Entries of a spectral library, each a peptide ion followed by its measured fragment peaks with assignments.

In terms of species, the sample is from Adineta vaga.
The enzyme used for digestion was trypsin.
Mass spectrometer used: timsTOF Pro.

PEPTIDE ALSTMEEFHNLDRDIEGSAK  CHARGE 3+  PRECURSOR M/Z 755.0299
254.148 ... 2 "b3-H2O"
272.161 ... 1 "b3"
292.130 ... 2
310.176 ... 1
362.206 ... 4 "y4"
488.223 ... 1
525.223 ... 1
550.260 ... 2
582.722 ... 1
592.276 ... 1
593.240 ... 1
604.325 ... 2 "y6"
609.307 ... 3 "y11^2+"
609.821 ... 3
615.283 ... 2 "b6-H2O"
644.624 ... 1
656.345 ... 1
659.313 ... 2
670.973 ... 1
673.648 ... 1
677.840 ... 3 "y12^2+"
678.345 ... 4 "y12^2+ 13C"
681.654 ... 2
717.417 ... 3
719.336 ... 2
746.332 ... 1
751.378 ... 2 "y13^2+"
751.871 ... 5
763.333 ... 1
805.450 ... 2
845.347 ... 2
862.340 ... 2
862.366 ... 2
881.900 ... 2
959.433 ... 1
966.919 ... 1
967.417 ... 2
968.522 ... 1
977.516 ... 2
987.462 ... 2 "y17-H2O^2+"
993.435 ... 1
999.010 ... 1
1040.938 ... 1
1049.992 ... 2
1510.663 ... 6
1630.789 ... 7 "y14"
1759.828 ... 25 "y15"
1776.750 ... 3
1890.872 ... 27 "y16"
1971.999 ... 2
1991.889 ... 7
1991.918 ... 30 "y17"
2015.978 ... 2
2043.921 ... 6
2060.929 ... 14 "y18-H2O"
2060.959 ... 4
2078.949 ... 100 "y18"
2088.903 ... 4
2192.032 ... 14 "y19"
2192.091 ... 4
2245.044 ... 8
2263.075 ... 34 "precursor"
4457.091 ... 7
5000.000 ... 2
Probability correct: 0.99

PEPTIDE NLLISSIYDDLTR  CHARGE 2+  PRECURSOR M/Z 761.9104
228.136 ... 9 "b2"
313.214 ... 4
313.224 ... 3 "a3"
324.193 ... 3 "b3-NH3"
341.220 ... 36 "b3"
378.131 ... 14
389.256 ... 5 "y3"
414.184 ... 7
432.189 ... 3
448.218 ... 3
449.189 ... 3
454.304 ... 11 "b4"
477.199 ... 10
496.312 ... 4
504.280 ... 7 "y4"
505.243 ... 8
513.235 ... 3
541.339 ... 4 "b5"
543.293 ... 3
544.273 ... 5
547.236 ... 4
559.297 ... 6
572.353 ... 3
576.281 ... 7
577.244 ... 5
593.306 ... 15
610.355 ... 3 "b6-H2O"
617.335 ... 3
619.304 ... 4 "y5"
641.280 ... 3
642.345 ... 4
675.347 ... 15
703.401 ... 3
706.394 ... 19
706.411 ... 4
782.369 ... 36 "y6"
788.425 ... 11
794.407 ... 4
800.447 ... 10
819.471 ... 11
890.513 ... 15
895.453 ... 15 "y7"
919.473 ... 4
920.412 ... 4
923.440 ... 6
930.409 ... 3
947.524 ... 4
976.498 ... 21
982.485 ... 28 "y8"
1003.594 ... 4
1011.581 ... 3
1022.541 ... 5
1036.434 ... 4
1047.527 ... 32
1058.552 ... 3
1069.516 ... 100 "y9"
1182.603 ... 50 "y10"
1295.683 ... 6 "y11"
1296.689 ... 8 "y11 13C"
1298.690 ... 3
1368.649 ... 3
1503.796 ... 5
1522.809 ... 5 "precursor"
5000.000 ... 17
Probability correct: 0.99